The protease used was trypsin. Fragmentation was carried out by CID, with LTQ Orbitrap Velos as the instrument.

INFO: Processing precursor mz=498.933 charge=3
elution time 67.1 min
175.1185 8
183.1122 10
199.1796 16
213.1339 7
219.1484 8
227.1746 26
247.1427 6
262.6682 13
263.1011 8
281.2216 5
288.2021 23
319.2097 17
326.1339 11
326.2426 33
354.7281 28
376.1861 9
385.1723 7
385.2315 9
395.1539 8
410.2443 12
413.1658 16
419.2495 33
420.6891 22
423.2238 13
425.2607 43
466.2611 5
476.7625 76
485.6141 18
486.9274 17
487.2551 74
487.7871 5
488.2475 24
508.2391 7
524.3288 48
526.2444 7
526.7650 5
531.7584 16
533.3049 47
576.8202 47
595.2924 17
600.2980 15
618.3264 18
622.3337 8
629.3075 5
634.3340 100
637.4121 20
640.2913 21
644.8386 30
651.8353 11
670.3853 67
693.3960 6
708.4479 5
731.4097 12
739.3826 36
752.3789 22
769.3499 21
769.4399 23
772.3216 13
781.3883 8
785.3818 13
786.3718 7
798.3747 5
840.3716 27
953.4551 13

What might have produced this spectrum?
#1 QVDSLDEALVHIR: high, 99%

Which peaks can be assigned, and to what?
634.3340 y11^2; 476.7625 y8^2; 524.3288 y4; 576.8202 y10^2; 533.3049 y9^2; 425.2607 y3; 419.2495 y7^2; 354.7281 y6^2; 840.3716 b8-18; 288.2021 y2; 640.2913 b6-18; 637.4121 y5; 595.2924 b11-18^2; 319.2097 y5^2; 413.1658 b4-17; 262.6682 y4^2; 423.2238 y11^3; 953.4551 b9-18; 410.2443 y7-18^2; 651.8353 b12-18^2; 326.1339 b3-17; 175.1185 y1; 213.1339 y3^2; 526.2444 b5-17; 708.4479 y6